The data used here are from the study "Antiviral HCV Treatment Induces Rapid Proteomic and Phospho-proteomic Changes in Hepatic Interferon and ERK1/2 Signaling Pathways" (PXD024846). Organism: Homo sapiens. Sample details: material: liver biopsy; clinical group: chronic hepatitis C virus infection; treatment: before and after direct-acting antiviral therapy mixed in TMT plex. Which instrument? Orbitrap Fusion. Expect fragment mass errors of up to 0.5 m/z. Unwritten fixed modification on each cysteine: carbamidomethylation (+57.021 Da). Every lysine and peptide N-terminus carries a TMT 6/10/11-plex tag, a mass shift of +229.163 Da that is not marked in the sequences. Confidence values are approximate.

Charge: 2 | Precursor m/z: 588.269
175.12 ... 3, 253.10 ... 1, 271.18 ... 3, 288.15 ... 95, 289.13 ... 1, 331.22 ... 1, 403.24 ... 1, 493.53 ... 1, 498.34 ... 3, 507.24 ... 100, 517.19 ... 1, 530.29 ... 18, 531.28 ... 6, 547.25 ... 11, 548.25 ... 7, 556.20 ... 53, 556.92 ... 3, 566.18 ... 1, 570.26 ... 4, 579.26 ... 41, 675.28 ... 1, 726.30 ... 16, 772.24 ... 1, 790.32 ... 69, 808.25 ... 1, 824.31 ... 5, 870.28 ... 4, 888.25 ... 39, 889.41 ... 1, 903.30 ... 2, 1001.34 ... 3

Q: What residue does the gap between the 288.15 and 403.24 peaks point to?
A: Between the peaks lies a gap of 115.09, matching aspartate (D), for which the residue mass is 115.03.

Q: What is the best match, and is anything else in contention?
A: TM[+15.9949]S[+79.9663]QDLR (0.95)

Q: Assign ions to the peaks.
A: 175.12: y1; 271.18: y2-NH3; 288.15: y2; 331.22: b1; 403.24: y3; 547.25: b3-H3PO4; 579.26: precursor-H2O(2+); 675.28: b4-H3PO4; 790.32: b5-H3PO4; 870.28: b5-H2O; 888.25: b5; 889.41: b5 isotope; 903.30: b6-H3PO4; 1001.34: b6

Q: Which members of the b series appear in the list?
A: b1, b5 and b6.

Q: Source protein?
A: Rho GTPase-activating protein 25 (ARHGAP25, P42331), residues 485 to 491.

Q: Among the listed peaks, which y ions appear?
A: y1, y2 and y3.

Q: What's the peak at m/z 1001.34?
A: That peak, m/z 1001.34, is b6: the first 6 residues (TMSQDL), charge 1+.